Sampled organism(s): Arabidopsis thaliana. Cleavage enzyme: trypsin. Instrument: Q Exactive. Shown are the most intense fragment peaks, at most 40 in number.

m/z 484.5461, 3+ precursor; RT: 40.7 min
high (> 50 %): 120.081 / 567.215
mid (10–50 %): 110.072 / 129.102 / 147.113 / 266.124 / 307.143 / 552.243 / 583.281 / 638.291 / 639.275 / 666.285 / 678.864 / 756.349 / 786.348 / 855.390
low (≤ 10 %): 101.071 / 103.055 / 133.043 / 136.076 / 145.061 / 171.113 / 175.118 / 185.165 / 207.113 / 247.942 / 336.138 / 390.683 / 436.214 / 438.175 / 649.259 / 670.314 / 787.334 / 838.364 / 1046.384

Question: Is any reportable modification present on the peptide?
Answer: Affirmative: carbamidomethylation on C12.

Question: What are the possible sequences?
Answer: HQGDEVFSGSTC[+57.0215]K
Confidence in the match: 99%
Not ruled out: -

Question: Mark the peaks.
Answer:
120.081: Imm-F
567.215: b5
666.285: b6
639.275: y6
552.243: y5
129.102: y1-H2O
786.348: y7
307.143: y2
110.072: Imm-H
266.124: b2
147.113: y1
638.291: a6
438.175: b4
101.071: Imm-Q
649.259: b6-NH3
145.061: int SG
133.043: Imm-C(cam)

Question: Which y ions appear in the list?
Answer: y1, y2, y5, y6 and y7.

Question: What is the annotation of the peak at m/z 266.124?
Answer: m/z 266.124 = b2; the first 2 residues (HQ), charge 1+.